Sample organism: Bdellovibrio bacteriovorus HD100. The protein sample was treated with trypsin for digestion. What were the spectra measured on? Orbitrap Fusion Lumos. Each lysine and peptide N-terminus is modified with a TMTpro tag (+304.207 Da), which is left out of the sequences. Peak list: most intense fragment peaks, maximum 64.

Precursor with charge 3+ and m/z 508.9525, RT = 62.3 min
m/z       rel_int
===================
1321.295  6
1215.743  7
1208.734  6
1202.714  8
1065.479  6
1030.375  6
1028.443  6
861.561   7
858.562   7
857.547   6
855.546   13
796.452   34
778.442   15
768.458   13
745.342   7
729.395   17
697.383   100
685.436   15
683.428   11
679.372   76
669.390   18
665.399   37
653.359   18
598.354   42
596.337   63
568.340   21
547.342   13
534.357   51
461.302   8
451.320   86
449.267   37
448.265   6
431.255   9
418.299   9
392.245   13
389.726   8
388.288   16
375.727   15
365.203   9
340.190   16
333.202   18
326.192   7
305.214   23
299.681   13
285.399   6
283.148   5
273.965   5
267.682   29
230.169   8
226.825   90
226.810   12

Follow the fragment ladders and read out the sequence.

The 3+ precursor at m/z 508.9525 corresponds to a neutral mass of 1523.836 Da.

y series, reading in from the C-terminus, initial value water plus a proton (19.018):
y1 451.320: +432.302 = K(+304.21)
y2 598.354: +147.034 = M(+15.99)
y3 729.395: +131.041 = M
Gap between the last y ion and the whole peptide (MH+): 795.45 = a stretch that the mass alone does not identify

b ions in order from the N-terminus, measured from a proton (1.007):
b1 392.245: +391.238 = S with the terminal +304.21
b2 449.267: +57.022 = G
b3 596.337: +147.070 = F
b4 697.383: +101.046 = T
b5 796.452: +99.069 = V
Difference between MH+ less water and the last b ion: 710.38 = a stretch that the mass alone does not identify

Peptide: SGFTVMM[Oxidation]K | calculated mass: 1523.834 Da.

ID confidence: confident, 99%
Matched peaks: 697.383 -> b4+ | 451.320 -> y1+ | 679.372 -> b4-H2O+ | 596.337 -> b3+ | 534.357 -> y2-CH4SO+ | 598.354 -> y2+ | 665.399 -> y3-CH4SO+ | 449.267 -> b2+ | 796.452 -> b5+ | 267.682 -> y2-CH4SO++ | 305.214 -> whole tag | 568.340 -> a3+ | 333.202 -> y3-CH4SO++ | 669.390 -> a4+ | 729.395 -> y3+ | 778.442 -> b5-H2O+ | 392.245 -> b1+ | 768.458 -> a5+ | 299.681 -> y2++ | 365.203 -> y3++ | 431.255 -> b2-H2O+